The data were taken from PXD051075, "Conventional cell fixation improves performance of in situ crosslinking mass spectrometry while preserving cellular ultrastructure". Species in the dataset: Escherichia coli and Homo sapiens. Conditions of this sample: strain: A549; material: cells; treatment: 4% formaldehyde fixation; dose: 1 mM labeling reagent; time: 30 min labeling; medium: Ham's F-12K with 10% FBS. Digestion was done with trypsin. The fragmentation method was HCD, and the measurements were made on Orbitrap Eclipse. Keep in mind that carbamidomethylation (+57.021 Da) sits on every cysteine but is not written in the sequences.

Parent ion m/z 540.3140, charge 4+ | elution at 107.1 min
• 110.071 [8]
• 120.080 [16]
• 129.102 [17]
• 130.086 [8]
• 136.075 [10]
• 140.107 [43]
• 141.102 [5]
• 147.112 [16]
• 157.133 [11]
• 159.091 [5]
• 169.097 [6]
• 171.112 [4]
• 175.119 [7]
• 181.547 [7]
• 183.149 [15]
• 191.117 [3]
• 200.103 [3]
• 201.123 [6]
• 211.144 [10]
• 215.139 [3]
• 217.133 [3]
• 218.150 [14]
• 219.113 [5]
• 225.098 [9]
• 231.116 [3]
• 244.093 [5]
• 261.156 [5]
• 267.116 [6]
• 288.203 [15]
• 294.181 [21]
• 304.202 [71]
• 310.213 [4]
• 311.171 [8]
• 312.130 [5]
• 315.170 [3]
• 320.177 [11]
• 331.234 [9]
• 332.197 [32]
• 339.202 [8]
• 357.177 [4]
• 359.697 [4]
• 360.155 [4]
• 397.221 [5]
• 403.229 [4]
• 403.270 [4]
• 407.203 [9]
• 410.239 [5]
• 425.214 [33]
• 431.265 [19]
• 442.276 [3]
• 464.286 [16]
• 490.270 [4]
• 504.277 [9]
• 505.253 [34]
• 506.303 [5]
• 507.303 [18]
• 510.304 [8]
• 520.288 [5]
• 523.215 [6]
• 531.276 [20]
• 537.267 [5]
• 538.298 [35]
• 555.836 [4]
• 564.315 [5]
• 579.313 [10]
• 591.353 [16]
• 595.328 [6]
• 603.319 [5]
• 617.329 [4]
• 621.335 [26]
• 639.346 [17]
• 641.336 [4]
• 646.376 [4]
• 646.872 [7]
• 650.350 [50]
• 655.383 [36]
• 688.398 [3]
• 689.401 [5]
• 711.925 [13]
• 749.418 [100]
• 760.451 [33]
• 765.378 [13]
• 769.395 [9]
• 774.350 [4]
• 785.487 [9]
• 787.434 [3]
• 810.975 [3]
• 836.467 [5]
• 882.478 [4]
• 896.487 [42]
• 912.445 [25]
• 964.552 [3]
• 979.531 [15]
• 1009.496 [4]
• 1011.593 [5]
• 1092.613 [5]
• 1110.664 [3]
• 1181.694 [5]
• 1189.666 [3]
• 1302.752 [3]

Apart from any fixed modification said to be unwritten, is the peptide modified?
None to report.

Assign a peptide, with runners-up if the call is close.
HSSLITPLQAVAQRDPIIAK
Match confidence: very strong

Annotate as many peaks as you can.
110.071 immonium H
129.102 y1-H2O
130.086 y1-NH3
147.112 y1
201.123 y2-NH3
218.150 y2
225.098 b2
311.171 b6-H2O^2
312.130 b3
320.177 b6^2
331.234 y3
339.202 int(PLQ)
359.697 b7-H2O^2
397.221 a4
407.203 b4-H2O
410.239 int(PLQA)
425.214 b4
506.303 y9^2
507.303 y14^3
510.304 a5
520.288 b5-H2O
538.298 b5
555.836 y10^2
591.353 y11^2
621.335 b6-H2O
639.346 b6
646.376 y12-H2O^2
646.872 y12-NH3^2
655.383 y12^2
711.925 y13^2
760.451 y14^2
810.975 y15^2
1011.593 y9
1110.664 y10
1181.694 y11
Likely also present: APFDLFENK/2 at m/z 540.77, with b2 169.097, y2 261.156, y4 537.267, y5 650.350, y6 765.378, y7 912.445, y8 1009.496